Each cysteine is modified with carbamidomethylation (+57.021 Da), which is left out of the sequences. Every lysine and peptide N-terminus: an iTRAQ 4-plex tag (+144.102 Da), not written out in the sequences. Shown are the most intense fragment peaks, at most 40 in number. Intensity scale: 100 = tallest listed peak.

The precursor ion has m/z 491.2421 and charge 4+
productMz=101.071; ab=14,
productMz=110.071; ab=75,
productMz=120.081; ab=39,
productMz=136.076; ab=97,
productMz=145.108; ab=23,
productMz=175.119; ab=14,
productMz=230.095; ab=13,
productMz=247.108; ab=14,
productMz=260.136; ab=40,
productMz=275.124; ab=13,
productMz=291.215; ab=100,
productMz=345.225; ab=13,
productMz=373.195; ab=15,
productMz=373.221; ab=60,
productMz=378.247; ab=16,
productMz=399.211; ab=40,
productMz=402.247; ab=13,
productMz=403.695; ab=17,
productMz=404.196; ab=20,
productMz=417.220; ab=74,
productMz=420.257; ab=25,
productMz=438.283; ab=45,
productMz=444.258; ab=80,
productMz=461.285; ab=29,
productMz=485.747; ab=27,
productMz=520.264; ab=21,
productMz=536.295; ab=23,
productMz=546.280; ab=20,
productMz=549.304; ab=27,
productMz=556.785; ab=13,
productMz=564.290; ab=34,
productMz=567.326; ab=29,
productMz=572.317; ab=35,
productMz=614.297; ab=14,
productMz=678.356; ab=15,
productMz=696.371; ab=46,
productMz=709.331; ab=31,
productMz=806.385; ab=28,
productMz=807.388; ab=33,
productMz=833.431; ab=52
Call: DLAQYDAAHHEEFK
Estimated confidence: strong
Alternative assignments: none in contention
Modified residues: only the fixed ones
Formula: C82[13C]6H128N22[15N]2O27
Calculated monoisotopic mass: 1960.9523 Da
Precursor mass error: -6.6 ppm
Protein: Nucleobindin-1 (Nucb1, Q02819)
Taxon: Mus musculus
Fragment annotation: 101.071 is Imm-Q, 110.071 is Imm-H, 120.081 is Imm-F, 136.076 is Imm-Y, 145.108 is intact tag, 260.136 is b1, 275.124 is int HH, 291.215 is y1, 345.225 is a2, 373.221 is b2, 417.220 is y5++, 438.283 is y2, 444.258 is b3, 485.747 is y6++, 556.785 is y8++, 567.326 is y3, 572.317 is b4, 614.297 is y9++, 678.356 is y4-H2O, 696.371 is y4, 833.431 is y5

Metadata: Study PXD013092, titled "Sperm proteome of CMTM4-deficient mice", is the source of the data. Biological source: Mus musculus. enzyme=trypsin. The data come from Q Exactive.